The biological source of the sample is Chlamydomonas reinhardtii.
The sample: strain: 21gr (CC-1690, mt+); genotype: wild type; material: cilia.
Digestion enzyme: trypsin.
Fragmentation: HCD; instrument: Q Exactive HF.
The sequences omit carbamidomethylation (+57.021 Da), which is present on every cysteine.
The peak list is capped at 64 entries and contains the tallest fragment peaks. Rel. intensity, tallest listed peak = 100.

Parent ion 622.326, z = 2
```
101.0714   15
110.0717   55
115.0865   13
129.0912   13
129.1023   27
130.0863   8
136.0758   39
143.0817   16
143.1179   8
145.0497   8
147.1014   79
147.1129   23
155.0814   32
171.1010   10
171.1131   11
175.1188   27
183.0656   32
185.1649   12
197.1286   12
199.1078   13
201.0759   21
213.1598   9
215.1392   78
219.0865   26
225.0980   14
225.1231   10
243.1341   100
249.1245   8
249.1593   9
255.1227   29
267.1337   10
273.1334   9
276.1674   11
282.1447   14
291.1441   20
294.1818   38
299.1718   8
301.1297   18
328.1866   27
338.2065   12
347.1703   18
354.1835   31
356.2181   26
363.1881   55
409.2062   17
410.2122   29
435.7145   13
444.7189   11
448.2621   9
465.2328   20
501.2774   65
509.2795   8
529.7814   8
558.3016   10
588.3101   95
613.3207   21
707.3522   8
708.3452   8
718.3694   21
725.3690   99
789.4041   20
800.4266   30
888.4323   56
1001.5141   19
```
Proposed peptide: ELLYHSPQTR (0.99)
Modifications: none
Chemical formula: C55H86N16O17
Calculated mass: 1242.6357 Da
Share of listed intensity explained: 55%
Cleavages seen: 7 of 9
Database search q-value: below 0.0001
From protein: Centrosomal protein of 104 kDa (CHLRE_10g431150v5, A0A2K3D9W0)
Position in protein: 28-37
Observed mass: 1242.637 Da
Order not shown by the fragments: E1-L2, P7-Q8
Identified fragments: 101.07 immonium Q; 110.07 immonium H; 136.08 immonium Y; 175.12 y1; 215.14 a2; 225.10 internal HS; 225.12 b2-H2O; 243.13 b2; 273.13 internal YH-CO; 276.17 y2; 301.13 internal YH; 338.21 b3-H2O; 354.18 y6-H2O^2+; 356.22 b3; 363.19 y6^2+; 435.71 y7-H2O^2+; 444.72 y7^2+; 501.28 y4; 588.31 y5; 613.32 precursor-H2O^2+; 707.35 y6-H2O; 708.35 y6-NH3; 725.37 y6; 888.43 y7; 1001.51 y8